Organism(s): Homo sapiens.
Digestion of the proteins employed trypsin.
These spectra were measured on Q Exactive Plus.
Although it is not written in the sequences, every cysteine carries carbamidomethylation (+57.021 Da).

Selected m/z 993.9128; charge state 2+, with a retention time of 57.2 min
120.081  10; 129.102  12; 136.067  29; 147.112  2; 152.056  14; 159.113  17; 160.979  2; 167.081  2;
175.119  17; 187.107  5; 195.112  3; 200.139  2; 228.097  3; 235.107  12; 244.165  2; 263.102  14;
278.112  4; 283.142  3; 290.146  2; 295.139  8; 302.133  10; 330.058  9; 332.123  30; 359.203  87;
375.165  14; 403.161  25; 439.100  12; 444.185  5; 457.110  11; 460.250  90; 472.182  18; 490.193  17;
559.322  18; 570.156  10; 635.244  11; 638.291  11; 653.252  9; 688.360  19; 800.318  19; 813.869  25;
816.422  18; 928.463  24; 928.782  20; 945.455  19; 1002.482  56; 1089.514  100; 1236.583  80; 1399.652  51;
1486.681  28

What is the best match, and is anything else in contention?
DFS[+79.9663]ASYFSGEQEVTPSR - 0.99

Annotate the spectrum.
y1 +R = 175.119, y3 +PS = 359.203, y4 +T = 460.250, y5 +V = 559.322, y6 +E = 688.360, y7 +Q = 816.422, y8 +E = 945.455, y9 +G = 1002.482, y10 +S = 1089.514, y11 +F = 1236.583, y12 +Y = 1399.652, y13 +S = 1486.681, b2 +DF = 263.102, y15-98(2+) = 813.869, b3-98 = 332.123, b4-98 = 403.161, b5-98 = 490.193, b5-18 = 570.156, b6-98 = 653.252, b7-98 = 800.318, a2 = 235.107, imm F = 120.081

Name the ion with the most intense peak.
The peak at m/z 1089.514 belongs to y10, i.e. the last 10 residues (SGEQEVTPSR), charge 1+.

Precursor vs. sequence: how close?
Error in ppm: +3.3 (calculated m/z 993.9095).

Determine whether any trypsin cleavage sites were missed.
No, none.